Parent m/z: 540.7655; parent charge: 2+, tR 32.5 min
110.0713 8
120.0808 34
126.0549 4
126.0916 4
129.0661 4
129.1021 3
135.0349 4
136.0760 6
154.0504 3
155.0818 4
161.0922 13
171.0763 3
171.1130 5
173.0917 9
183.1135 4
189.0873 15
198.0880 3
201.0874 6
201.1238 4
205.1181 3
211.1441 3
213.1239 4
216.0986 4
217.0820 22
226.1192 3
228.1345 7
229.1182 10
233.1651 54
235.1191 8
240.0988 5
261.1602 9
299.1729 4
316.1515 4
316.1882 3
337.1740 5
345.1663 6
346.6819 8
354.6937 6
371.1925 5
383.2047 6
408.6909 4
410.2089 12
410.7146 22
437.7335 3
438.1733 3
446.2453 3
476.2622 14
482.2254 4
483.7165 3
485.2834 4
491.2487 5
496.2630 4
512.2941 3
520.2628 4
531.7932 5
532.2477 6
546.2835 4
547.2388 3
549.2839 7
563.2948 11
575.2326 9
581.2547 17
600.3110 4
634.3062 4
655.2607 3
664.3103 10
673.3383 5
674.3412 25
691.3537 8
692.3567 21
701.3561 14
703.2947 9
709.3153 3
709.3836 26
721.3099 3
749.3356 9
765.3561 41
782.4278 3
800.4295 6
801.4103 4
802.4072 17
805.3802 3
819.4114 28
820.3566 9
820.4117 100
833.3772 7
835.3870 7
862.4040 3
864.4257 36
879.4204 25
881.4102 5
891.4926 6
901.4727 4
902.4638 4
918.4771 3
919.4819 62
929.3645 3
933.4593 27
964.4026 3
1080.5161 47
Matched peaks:
- H immonium, 110.0713
- F immonium, 120.0808
- y2-H2O, 228.1345
- y2-NH3, 229.1182
- a2, 233.1651
- b2, 261.1602
- y3, 383.2047
- b8^2+, 482.2254
- y4, 520.2628
- p-NH3^2+, 532.2477
- y5, 634.3062
- y6, 749.3356
- b7, 835.3870
- y8, 933.4593
Proposed sequence: FLADNHHQV (99%)
Mods: none | Mass error: +1.5 ppm | Share of listed intensity explained: 18% | Cleavages seen: 8 of 8 | Protein: Serine-protein kinase ATM (ATM, Q13315) | Taxon: Homo sapiens | Precursor neutral mass: 1079.516 Da | Residues whose order the peaks leave open: none

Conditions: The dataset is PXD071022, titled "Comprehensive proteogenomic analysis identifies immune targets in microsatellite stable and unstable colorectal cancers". Sample organism: Homo sapiens. Experimental condition: material: primary tumor tissue (large intestine); clinical group: mucinous adenocarcinoma; extract: HLA class I peptides (W6/32 immunoprecipitation). The peptides under study were measured in the absence of a protease digestion step. Mass spectrometer used: Orbitrap Ascend.